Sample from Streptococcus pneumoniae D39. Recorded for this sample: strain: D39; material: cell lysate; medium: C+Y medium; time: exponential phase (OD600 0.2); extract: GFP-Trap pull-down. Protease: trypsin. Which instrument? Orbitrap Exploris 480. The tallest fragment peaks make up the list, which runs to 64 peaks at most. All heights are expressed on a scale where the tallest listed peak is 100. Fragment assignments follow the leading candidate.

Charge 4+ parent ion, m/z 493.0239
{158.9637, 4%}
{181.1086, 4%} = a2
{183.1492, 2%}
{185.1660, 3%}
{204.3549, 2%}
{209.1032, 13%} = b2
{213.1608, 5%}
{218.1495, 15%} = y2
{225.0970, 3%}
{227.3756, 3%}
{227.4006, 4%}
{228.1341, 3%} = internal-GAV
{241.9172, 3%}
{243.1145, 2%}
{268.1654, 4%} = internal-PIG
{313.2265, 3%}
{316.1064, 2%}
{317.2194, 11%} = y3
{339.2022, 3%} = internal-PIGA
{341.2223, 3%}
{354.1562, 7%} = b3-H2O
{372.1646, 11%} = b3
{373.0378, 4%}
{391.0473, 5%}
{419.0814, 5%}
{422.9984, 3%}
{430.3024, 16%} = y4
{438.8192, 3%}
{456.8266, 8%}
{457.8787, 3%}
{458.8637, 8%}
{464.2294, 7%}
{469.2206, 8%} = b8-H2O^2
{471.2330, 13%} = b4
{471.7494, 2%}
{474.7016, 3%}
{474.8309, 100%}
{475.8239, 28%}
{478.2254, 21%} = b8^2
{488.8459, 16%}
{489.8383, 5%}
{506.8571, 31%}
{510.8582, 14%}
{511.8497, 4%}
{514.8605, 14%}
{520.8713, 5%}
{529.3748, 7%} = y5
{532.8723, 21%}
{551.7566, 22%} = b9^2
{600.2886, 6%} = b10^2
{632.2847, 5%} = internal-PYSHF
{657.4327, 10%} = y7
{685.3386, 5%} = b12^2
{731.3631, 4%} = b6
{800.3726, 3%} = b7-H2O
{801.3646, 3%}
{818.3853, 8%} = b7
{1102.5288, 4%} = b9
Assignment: HAYVPYSHFPIGAVLVAK
ID confidence: very high
Other contenders: none close
PTMs: none
Elemental formula: C96H141N23O22
Theoretical neutral mass: 1968.0622 Da
Precursor mass error: +2.2 ppm
Intensity explained: 38%
Cleavages seen: 14 of 17
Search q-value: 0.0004
Species: Streptococcus pneumoniae